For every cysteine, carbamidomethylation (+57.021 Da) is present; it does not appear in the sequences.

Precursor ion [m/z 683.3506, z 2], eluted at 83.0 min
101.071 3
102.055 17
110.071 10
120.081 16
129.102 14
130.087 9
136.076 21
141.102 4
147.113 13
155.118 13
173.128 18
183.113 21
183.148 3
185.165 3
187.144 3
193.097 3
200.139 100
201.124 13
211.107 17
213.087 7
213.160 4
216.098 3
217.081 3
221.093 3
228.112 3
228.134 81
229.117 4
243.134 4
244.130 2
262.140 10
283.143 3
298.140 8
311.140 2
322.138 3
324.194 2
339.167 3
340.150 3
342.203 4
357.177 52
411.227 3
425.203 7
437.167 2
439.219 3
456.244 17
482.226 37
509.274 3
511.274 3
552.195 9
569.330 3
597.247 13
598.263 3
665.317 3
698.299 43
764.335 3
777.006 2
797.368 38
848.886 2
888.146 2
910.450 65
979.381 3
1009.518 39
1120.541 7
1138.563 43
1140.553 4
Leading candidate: NLEVIVTN(deam)GYDK [99%]
Explained intensity: 85%
Bond coverage: 10 of 11
Precursor neutral mass: 1364.687 Da
Residues the ladder does not order: N1-L2
Labelled peaks:
101.071 3 unknown
102.055 17 immonium E
110.071 10 unknown
120.081 16 unknown
129.102 14 y1-H2O
130.087 9 y1-NH3
136.076 21 immonium Y
141.102 4 unknown
147.113 13 y1
155.118 13 unknown
173.128 18 internal VT-CO
183.113 21 internal VT-H2O
183.148 3 unknown
185.165 3 internal VI-CO
187.144 3 unknown
193.097 3 internal GY-CO
200.139 100 a2
201.124 13 internal VT
211.107 17 b2-NH3
213.087 7 unknown
213.160 4 internal VI
216.098 3 unknown
217.081 3 internal TN(deam)
221.093 3 internal GY
228.112 3 unknown
228.134 81 b2
229.117 4 internal EV
243.134 4 internal LE
244.130 2 y2-H2O
262.140 10 y2
283.143 3 unknown
298.140 8 unknown
311.140 2 unknown
322.138 3 unknown
324.194 2 internal LEV-H2O
339.167 3 b3-H2O
340.150 3 b3-NH3
342.203 4 internal LEV
357.177 52 b3
411.227 3 unknown
425.203 7 y3
437.167 2 internal TN(deam)GY
439.219 3 b4-NH3
456.244 17 b4
482.226 37 y4
509.274 3 unknown
511.274 3 unknown
552.195 9 unknown
569.330 3 b5
597.247 13 y5
598.263 3 unknown
665.317 3 unknown
698.299 43 y6
764.335 3 unknown
777.006 2 unknown
797.368 38 y7
848.886 2 unknown
888.146 2 unknown
910.450 65 y8
979.381 3 unknown
1009.518 39 y9
1120.541 7 unknown
1138.563 43 y10
1140.553 4 unknown

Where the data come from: Taxon: Homo sapiens. The sample: method: Q Exactive, LC-MS/MS. The protein sample was treated with trypsin for digestion. The technique used to fragment the peptides was HCD.